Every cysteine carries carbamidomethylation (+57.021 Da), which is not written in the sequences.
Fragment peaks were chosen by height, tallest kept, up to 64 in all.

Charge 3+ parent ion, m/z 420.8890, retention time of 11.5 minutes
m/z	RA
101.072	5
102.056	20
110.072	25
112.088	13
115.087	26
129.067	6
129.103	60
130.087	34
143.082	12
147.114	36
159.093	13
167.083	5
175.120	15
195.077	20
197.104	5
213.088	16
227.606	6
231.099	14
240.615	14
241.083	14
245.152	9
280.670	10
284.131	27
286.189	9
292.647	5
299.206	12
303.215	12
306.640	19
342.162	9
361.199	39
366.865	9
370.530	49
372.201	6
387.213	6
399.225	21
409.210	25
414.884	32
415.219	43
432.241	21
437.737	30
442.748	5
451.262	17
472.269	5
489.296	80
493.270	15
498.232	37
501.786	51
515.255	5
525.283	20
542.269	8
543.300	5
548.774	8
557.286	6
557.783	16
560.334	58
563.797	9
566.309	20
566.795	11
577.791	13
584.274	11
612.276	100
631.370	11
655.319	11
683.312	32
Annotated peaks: y1 +K 147.114, y2 +R 303.215, y3 +W 489.296, y3(2+) 245.152, y4 +A 560.334, y4(2+) 280.670, y5 +A 631.370, y7(2+) +RN 451.262, y8(2+) +T 501.786, y9(2+) +E 566.309, y1-H2O 129.103, y1-NH3 130.087, y2-NH3 286.189, y3-NH3 472.269, y7-NH3(2+) 442.748, y8-NH3(2+) 493.270, b2-H2O 241.083, b4-H2O 498.232, b5-H2O 612.276, b5-H2O(2+) 306.640, b6-H2O 683.312, b6-H2O(2+) 342.162, b9-H2O(2+) 548.774, a1 102.056, a2 231.099, prec-H2O(3+) 414.884, AA-CO internal 115.087, AA internal 143.082, TRN internal 372.201, imm. R-NH3 112.088, imm. W 159.093, prec-H2O(3+) isotope 415.219
Peptide: EETRNAAWRK [very strong]
Modifications: none
Chemical formula: C53H85N19O17
Precursor error: +6.4 ppm
Share of listed intensity explained: 64%
Bonds covered: 8 of 9
Protein match: Protein NipSnap homolog 1 (NIPSNAP1, Q9BPW8)
Position in protein: 244-253
Protein's organism: Homo sapiens
Residues whose order the peaks leave open: R4-N5

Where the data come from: The sample was prepared from Homo sapiens. The proteins were cleaved with trypsin. How were the ions fragmented? By HCD.